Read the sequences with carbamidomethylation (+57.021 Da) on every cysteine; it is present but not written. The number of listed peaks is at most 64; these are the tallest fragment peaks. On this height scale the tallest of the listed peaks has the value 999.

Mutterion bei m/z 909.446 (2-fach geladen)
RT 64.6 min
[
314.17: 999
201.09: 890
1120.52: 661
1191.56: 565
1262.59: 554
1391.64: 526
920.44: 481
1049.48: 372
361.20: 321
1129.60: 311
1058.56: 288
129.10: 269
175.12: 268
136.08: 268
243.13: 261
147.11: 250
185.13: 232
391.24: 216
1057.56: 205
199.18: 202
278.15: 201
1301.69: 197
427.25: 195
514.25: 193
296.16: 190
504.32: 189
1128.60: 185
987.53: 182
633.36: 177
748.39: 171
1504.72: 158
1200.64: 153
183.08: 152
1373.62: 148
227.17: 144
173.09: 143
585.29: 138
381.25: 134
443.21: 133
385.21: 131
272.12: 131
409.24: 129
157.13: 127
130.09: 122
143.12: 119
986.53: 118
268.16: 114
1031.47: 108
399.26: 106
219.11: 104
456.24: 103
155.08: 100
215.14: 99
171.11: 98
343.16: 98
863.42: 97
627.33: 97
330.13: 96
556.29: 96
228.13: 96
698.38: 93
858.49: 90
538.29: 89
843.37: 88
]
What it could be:
1. EALIEAAAEGDDELLMK, 99%
Molecular formula: C77H128N18O30S; Calculated monoisotopic mass: 1816.8764 Da; Share of listed intensity explained: 71%; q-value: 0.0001; Residues whose order the peaks leave open: E1-A2
Explained peaks: 129.10 y1-H2O, 130.09 y1-NH3, 147.11 y1, 157.13 AL-CO internal, 173.09 a2, 183.08 b2-H2O, 185.13 AL internal, 199.18 LI-CO internal, 201.09 b2, 215.14 IE-CO internal, 227.17 LI internal, 243.13 IE internal, 272.12 EAA internal, 278.15 y2, 296.16 b3-H2O, 314.17 b3, 343.16 EAAA internal, 385.21 IEAA internal, 391.24 y3, 399.26 a4, 409.24 b4-H2O, 427.25 b4, 504.32 y4, 538.29 b5-H2O, 556.29 b5, 627.33 b6, 633.36 y5, 698.38 b7, 748.39 y6, 863.42 y7, 920.44 y8, 1031.47 y9-H2O, 1049.48 y9, 1120.52 y10, 1191.56 y11, 1262.59 y12, 1373.62 y13-H2O, 1391.64 y13, 1504.72 y14

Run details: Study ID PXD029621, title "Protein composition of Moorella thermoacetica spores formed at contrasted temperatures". Taxon: Moorella thermoacetica ATCC 39073. Protease for the digest: trypsin. Acquisition: HCD on Exactive Plus.